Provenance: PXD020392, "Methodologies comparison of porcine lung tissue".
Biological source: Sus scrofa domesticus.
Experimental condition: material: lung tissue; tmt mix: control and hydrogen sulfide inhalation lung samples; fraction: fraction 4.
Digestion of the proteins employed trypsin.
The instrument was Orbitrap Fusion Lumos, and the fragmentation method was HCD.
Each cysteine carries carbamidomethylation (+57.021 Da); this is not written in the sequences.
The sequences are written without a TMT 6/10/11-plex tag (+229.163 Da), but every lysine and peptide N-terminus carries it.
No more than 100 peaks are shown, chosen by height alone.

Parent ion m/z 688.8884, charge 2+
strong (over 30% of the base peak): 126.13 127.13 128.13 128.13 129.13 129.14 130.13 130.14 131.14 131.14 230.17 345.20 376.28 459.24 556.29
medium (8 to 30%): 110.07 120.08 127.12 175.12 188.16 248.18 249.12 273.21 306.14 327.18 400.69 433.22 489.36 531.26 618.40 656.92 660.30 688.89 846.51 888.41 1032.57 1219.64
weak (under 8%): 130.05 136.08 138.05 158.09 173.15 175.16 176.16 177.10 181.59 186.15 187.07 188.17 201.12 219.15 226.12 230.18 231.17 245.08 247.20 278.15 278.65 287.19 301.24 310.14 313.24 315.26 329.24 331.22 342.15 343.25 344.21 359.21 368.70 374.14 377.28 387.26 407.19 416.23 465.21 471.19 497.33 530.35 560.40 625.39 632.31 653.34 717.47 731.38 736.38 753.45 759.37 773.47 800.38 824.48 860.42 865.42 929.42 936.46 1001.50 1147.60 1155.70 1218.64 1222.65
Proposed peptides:
#1 DADEDLLK 0.99
Formula: C54[13C]8H103N11[15N]2O21
Monoisotopic mass: 1375.7601 Da
Error: +1.6 ppm
Explained intensity: 62%
Bonds covered: 6 of 7
Neutral mass: 1375.762 Da
Residues whose order the peaks leave open: D5-L6
Fragment matches: {"376.28": "y1 +K", "489.36": "y2 +L", "717.47": "y4 +DL", "846.51": "y5 +E", "1032.57": "y7 +AD", "345.20": "b1 +D", "416.23": "b2 +A", "531.26": "b3 +D", "660.30": "b4 +E", "888.41": "b6 +DL", "1001.50": "b7 +L", "632.31": "a4", "860.42": "a6", "688.89": "parent²⁺", "230.17": "tag ion", "126.13": "tag reporter", "127.12": "tag reporter", "127.13": "tag reporter", "128.13": "tag reporter", "128.13": "tag reporter", "129.13": "tag reporter", "129.14": "tag reporter", "130.13": "tag reporter", "130.14": "tag reporter", "131.14": "tag reporter", "131.14": "tag reporter", "231.17": "tag ion isotope", "377.28": "y1 isotope"}